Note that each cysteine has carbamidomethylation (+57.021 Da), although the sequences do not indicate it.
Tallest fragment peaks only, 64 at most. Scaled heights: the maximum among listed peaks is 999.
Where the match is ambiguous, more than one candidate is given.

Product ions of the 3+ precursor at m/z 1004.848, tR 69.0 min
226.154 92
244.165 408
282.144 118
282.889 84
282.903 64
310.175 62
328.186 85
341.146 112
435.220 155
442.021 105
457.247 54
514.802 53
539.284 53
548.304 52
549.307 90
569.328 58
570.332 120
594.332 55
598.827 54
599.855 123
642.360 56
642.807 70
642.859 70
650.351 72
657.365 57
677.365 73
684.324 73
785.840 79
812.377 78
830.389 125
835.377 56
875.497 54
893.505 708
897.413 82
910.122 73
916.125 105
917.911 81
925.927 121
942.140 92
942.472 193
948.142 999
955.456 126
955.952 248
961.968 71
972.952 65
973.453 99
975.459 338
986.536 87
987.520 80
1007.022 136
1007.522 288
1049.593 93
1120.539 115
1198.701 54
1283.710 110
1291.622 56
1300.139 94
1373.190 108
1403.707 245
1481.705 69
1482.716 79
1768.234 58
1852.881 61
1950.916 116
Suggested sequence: GLPPSSSSSSLPQQTTSSPHGVPPPASSLPK
P(correct): 0.60
Identified fragments:
226.154 92 y2-18
244.165 408 y2
282.144 118 internal PPS
282.889 84 n/a
282.903 64 n/a
310.175 62 n/a
328.186 85 n/a
341.146 112 n/a
435.220 155 n/a
442.021 105 n/a
457.247 54 n/a
514.802 53 n/a
539.284 53 b6
548.304 52 n/a
549.307 90 n/a
569.328 58 n/a
570.332 120 n/a
594.332 55 n/a
598.827 54 n/a
599.855 123 n/a
642.360 56 y13(2+)
642.807 70 n/a
642.859 70 y13(2+) isotope
650.351 72 n/a
657.365 57 n/a
677.365 73 y14-17(2+)
684.324 73 n/a
785.840 79 n/a
812.377 78 n/a
830.389 125 n/a
835.377 56 n/a
875.497 54 y9-18
893.505 708 y9
897.413 82 n/a
910.122 73 n/a
916.125 105 n/a
917.911 81 n/a
925.927 121 n/a
942.140 92 n/a
942.472 193 n/a
948.142 999 y29(3+)
955.456 126 n/a
955.952 248 n/a
961.968 71 n/a
972.952 65 n/a
973.453 99 b20-18(2+)
975.459 338 n/a
986.536 87 n/a
987.520 80 n/a
1007.022 136 y20(2+)
1007.522 288 y20(2+) isotope
1049.593 93 y11
1120.539 115 n/a
1198.701 54 n/a
1283.710 110 y13
1291.622 56 n/a
1300.139 94 n/a
1373.190 108 y28(2+)
1403.707 245 n/a
1481.705 69 n/a
1482.716 79 n/a
1768.234 58 n/a
1852.881 61 n/a
1950.916 116 n/a

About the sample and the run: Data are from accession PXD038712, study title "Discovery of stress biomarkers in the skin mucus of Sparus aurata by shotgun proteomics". The material is from Sparus aurata. The sample: material: skin mucus; treatment: hypoxia. Proteins were digested with trypsin. What were the spectra measured on? Q Exactive.